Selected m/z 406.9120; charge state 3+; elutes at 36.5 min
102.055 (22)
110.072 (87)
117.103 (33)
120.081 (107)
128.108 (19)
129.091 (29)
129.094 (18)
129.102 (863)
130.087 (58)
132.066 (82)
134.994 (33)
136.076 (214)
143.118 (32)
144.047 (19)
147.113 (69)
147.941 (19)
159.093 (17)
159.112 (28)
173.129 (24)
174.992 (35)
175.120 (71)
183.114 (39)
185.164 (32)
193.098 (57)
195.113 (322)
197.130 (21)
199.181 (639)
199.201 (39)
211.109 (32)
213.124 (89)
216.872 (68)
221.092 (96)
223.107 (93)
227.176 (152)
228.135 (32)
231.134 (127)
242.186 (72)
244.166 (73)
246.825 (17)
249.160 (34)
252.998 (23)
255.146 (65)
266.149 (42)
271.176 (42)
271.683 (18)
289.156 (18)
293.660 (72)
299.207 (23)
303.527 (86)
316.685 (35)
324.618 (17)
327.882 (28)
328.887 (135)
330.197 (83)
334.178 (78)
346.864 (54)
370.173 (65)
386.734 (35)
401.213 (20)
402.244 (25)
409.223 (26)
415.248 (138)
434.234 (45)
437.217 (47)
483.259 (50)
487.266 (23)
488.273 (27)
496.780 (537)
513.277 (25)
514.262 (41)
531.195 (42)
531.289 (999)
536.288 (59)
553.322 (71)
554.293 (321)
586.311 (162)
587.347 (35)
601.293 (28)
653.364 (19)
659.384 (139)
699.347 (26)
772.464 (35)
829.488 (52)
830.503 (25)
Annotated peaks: 136.076 immonium Y, 175.120 y1, 193.098 internal YG-CO, 199.181 a2, 221.092 internal YG, 227.176 b2, 242.186 internal LK, 266.149 y5²⁺, 299.207 internal GLK, 330.197 y6²⁺, 334.178 internal IYG, 386.734 y7²⁺, 415.248 y8²⁺, 434.234 y4, 488.273 y9-NH3²⁺, 496.780 y9²⁺, 513.277 y5-H2O, 514.262 y5-NH3, 531.289 y5, 553.322 y10²⁺, 659.384 y6, 772.464 y7, 829.488 y8
Candidate peptides:
  IIYGLKPGTTR	very high
Modifications: none
Molecular formula: C56H95N15O15
Monoisotopic mass: 1217.7132 Da
Mass error: +0.8 ppm
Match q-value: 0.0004
Measured neutral mass: 1217.714 Da
Residues whose order the peaks leave open: G8-T10

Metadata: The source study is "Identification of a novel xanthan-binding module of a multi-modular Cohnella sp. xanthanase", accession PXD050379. Organism of origin: Cohnella sp. Proteolysis was carried out with trypsin. Instrument used: Q Exactive HF. Fragmentation used: HCD.